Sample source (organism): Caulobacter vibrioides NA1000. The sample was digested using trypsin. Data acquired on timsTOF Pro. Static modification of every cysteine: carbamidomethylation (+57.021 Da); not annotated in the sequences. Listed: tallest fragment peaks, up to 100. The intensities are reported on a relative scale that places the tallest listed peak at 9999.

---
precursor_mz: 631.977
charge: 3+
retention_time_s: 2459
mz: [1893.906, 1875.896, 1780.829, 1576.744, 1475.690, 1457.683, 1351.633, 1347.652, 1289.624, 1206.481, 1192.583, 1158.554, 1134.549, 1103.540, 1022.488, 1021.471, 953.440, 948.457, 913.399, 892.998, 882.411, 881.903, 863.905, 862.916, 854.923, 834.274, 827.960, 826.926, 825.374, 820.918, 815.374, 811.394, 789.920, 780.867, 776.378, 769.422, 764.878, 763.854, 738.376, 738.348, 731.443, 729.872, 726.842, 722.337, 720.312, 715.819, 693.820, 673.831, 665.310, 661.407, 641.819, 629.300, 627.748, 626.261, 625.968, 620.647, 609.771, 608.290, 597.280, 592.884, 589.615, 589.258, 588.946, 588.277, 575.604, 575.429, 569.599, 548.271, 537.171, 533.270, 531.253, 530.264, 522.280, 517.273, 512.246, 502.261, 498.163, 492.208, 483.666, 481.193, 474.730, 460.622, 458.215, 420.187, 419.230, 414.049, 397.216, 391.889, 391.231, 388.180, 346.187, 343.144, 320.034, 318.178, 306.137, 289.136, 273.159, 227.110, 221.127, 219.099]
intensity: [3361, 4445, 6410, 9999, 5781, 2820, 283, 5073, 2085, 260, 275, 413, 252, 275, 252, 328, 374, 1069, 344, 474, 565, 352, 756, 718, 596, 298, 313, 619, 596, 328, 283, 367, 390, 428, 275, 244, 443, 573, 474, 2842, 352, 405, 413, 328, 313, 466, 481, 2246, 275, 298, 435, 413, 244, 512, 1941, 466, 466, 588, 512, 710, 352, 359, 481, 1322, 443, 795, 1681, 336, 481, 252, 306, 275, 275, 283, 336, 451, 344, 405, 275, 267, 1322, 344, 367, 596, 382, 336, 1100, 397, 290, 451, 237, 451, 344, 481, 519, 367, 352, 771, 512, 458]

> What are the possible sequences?
LGFTEGPMIHADDLAVAH
Estimated probability: 99%

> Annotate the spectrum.
227.110 = y2; 318.178 = b3; 391.231 = a4; 397.216 = y4; 419.230 = b4; 474.730 = y9++; 530.264 = b5-H2O; 533.270 = b10-H2O++; 548.271 = b5; 625.968 = precursor-H2O+++; 665.310 = int(PMIHAD); 673.831 = y13++; 722.337 = y7-H2O; 738.348 = y14++; 811.394 = y8; 815.374 = b8-H2O; 881.903 = y17-H2O++; 882.411 = y17-H2O++ isotope; 948.457 = y9; 1192.583 = y11; 1289.624 = y12; 1457.683 = y14-H2O; 1475.690 = y14; 1576.744 = y15; 1780.829 = y17; 1893.906 = precursor

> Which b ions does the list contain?
b3, b4 and b5.

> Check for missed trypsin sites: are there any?
Count: 0.

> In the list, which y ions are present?
y2, y4, y8, y9, y11, y12, y13, y14, y15 and y17.

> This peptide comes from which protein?
Glutamate 5-kinase (proB, B8GYI6), residues 360 to 377.